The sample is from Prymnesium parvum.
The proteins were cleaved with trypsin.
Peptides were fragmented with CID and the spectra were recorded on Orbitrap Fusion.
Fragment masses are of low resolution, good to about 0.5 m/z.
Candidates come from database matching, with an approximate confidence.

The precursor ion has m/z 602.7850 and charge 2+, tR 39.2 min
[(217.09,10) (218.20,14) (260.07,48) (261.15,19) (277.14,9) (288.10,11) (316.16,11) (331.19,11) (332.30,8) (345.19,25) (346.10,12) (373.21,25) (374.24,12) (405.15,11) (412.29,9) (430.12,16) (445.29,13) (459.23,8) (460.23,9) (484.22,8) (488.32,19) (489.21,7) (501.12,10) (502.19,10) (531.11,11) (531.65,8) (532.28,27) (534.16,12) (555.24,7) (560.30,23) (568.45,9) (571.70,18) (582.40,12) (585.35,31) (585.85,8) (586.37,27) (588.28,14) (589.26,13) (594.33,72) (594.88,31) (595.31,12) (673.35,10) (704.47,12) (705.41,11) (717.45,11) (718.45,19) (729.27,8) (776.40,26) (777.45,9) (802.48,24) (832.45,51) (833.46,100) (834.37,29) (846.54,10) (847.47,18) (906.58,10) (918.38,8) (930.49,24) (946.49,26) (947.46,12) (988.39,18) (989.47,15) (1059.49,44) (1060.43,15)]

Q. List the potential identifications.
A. SGDIDEEQLAK (99%)

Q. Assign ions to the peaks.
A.
832.45 → y7
260.07 → b3
373.21 → b4
345.19 → a4
488.32 → b5
588.28 → y5
218.20 → y2
717.45 → y6
331.19 → y3
729.27 → b7-NH3
459.23 → y4
489.21 → b5 M+1

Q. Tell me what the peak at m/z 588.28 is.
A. Ion: y5. m/z: 588.28. Corresponds to the last 5 residues (EQLAK), charge 1+.